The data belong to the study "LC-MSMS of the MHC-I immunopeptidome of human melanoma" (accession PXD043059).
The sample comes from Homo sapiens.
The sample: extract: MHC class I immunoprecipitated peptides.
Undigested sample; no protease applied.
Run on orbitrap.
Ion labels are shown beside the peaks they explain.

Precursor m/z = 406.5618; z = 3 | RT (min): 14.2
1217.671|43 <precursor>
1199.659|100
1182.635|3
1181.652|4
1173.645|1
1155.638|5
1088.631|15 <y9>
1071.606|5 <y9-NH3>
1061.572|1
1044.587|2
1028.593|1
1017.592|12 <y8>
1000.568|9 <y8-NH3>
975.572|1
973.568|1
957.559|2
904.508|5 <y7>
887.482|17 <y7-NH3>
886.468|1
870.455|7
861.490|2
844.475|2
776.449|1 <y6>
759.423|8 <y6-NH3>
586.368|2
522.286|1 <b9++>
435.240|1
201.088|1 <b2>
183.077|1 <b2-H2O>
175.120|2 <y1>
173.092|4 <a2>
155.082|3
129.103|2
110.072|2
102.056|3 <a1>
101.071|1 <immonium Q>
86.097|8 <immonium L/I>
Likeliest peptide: EAIQTRSRTR
Match probability: 99%
Could also be: none
Modifications: none; Elemental formula: C48H88N20O17; Matched intensity: 49%; Backbone bonds with an ion: 5 of 9; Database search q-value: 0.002; Measured neutral mass: 1216.664 Da